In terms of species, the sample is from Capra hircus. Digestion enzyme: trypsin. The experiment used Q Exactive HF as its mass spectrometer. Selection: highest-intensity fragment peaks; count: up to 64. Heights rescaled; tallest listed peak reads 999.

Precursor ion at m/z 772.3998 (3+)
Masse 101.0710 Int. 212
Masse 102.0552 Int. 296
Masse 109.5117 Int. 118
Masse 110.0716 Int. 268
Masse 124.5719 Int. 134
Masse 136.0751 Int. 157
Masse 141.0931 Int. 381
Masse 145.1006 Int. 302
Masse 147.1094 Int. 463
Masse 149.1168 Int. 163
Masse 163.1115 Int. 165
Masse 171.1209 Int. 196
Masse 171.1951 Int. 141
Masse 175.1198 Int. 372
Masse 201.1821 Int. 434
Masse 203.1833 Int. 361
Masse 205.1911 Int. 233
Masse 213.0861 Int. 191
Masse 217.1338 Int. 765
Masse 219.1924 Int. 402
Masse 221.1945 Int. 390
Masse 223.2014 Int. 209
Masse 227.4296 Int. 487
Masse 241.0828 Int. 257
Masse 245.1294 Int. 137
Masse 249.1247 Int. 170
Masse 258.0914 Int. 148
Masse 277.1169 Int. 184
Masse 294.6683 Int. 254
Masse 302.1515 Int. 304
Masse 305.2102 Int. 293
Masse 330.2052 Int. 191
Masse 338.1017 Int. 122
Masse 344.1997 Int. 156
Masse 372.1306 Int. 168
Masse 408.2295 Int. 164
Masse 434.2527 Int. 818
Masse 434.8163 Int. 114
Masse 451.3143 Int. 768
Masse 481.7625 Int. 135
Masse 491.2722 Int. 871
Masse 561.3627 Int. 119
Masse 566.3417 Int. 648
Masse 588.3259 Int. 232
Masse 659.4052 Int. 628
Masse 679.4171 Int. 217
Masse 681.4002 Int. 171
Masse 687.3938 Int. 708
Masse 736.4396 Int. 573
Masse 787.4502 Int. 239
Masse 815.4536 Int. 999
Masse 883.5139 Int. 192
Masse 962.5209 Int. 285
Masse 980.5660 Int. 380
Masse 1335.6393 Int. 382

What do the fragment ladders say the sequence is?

The uncharged mass of the precursor at m/z 772.3998 (3+) is 2314.178 Da.

We read the y series from the C-terminus, starting from water plus a proton (19.018):
y1 451.3143: +432.2965 = K(+304.21)
y2 566.3417: +115.0274 = D
y3 679.4171: +113.0754 = L/I
y4 736.4396: +57.0225 = G
y5 883.5139: +147.0743 = F
y6 980.5660: +97.0521 = P
Between the last y ion and the whole peptide (MH+): 1334.62 = a gap (residues unknown)

b series, reading in from the N-terminus, initial value a proton (1.007):
b1 434.2527: +433.2454 = E with the terminal +304.21
b2 491.2722: +57.0195 = G
b3 588.3259: +97.0537 = P
b4 687.3938: +99.0679 = V
b5 815.4536: +128.0598 = Q
b6 962.5209: +147.0673 = F
b(n) 1335.6393: +373.1184 = a gap (residues unknown)

From these steps alone: (itraq8)-EGPVQF<373.1184>PFGLDK(itraq8). L = Leu or Ile.

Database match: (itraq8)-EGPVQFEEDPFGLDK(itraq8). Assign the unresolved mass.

EED accounts for the 373.1184 gap (calc. 373.112).
Its calculated mass is 2314.194 Da, and the precursor gives 2314.178.

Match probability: 0.99
Peak identities: b5 (815.4536); b2 (491.2722); b1 (434.2527); y1 (451.3143); b4 (687.3938); y2 (566.3417); y4 (736.4396); b9 (1335.6393); y6 (980.5660); immonium E (102.0552); whole tag (305.2102); b6 (962.5209); b3 (588.3259); y3 (679.4171); immonium Q (101.0710); y5 (883.5139)